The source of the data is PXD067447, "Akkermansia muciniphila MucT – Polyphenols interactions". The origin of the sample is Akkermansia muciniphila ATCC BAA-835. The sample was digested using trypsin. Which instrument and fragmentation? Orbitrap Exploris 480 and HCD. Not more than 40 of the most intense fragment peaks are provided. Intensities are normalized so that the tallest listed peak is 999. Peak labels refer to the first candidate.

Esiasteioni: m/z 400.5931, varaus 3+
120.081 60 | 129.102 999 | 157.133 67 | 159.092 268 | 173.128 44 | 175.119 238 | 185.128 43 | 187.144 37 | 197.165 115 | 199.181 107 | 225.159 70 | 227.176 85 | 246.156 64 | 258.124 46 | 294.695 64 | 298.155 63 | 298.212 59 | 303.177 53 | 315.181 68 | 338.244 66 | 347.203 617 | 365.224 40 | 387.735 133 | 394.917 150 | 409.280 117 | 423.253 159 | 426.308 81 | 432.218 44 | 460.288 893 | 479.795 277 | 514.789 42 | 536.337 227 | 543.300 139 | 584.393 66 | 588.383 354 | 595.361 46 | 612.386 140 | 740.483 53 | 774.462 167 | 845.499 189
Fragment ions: 157.133 -> internal LA-CO, 159.092 -> imm(W), 175.119 -> y1, 185.128 -> internal LA, 199.181 -> internal LL-CO, 225.159 -> b2-NH3, 227.176 -> internal LL, 246.156 -> y2, 258.124 -> internal AW, 294.695 -> y5²⁺, 298.212 -> internal LLA, 315.181 -> internal WK, 338.244 -> b3-NH3, 347.203 -> y3, 387.735 -> y6²⁺, 394.917 -> prec-NH3³⁺, 409.280 -> b4-NH3, 423.253 -> y7²⁺, 426.308 -> b4, 460.288 -> y4, 479.795 -> y8²⁺, 536.337 -> y9²⁺, 584.393 -> a5, 588.383 -> y5, 595.361 -> b5-NH3, 612.386 -> b5, 740.483 -> b6, 774.462 -> y6, 845.499 -> y7
ID: KLLAWKITAR
Reliability: confident, 99%
Modifications: none; Elemental formula: C57H98N16O12; Precursor error: +2.0 ppm; Intensity explained: 75%; Protein: Tyrosine--tRNA ligase (Amuc_0140, B2ULU0); Organism: Akkermansia muciniphila; Neutral mass: 1198.757 Da